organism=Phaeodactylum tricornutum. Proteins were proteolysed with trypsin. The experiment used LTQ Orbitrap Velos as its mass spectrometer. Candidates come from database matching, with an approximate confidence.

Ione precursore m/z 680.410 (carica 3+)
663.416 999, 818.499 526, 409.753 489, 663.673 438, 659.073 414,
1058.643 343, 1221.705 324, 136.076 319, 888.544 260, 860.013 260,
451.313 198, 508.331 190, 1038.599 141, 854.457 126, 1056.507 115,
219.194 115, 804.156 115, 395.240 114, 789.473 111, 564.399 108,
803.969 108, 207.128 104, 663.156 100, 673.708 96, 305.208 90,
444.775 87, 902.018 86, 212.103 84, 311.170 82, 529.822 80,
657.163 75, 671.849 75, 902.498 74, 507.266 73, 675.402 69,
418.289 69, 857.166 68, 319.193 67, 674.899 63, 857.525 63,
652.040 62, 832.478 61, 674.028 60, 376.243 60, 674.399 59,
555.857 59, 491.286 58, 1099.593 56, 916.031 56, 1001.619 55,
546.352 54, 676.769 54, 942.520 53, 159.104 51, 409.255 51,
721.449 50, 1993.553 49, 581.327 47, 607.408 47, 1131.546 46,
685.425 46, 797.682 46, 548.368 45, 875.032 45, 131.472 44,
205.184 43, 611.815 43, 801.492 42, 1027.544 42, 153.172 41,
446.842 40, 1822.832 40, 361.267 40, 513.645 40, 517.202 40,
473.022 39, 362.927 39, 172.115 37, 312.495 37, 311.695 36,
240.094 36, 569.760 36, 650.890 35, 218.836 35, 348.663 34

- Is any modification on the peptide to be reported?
  Yes, the peptide bears an iTRAQ 8-plex tag on the N-terminus and an iTRAQ 8-plex tag on K14.

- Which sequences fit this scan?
  (itraq8)-QISVGVIGYPNVGK(itraq8)
Probability: 99%
Next best: none close

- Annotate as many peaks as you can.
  {"y(1)": 451.313, "y(2)": 508.331, "y(3)": 607.408, "y(4)": 721.449, "y(5)": 818.499, "y(5)(2+)": 409.753, "y(6)(2+)": 491.286, "y(7)": 1038.599, "y(13)(2+)": 803.969, "b(2)": 546.352, "b(5)": 789.473, "b(6)": 888.544, "b(7)": 1001.619, "b(8)": 1058.643, "b(9)": 1221.705, "precursor-H2O(3+)": 674.399, "internal-PNV": 311.170, "imm(Y)": 136.076, "cleaved tag": 305.208}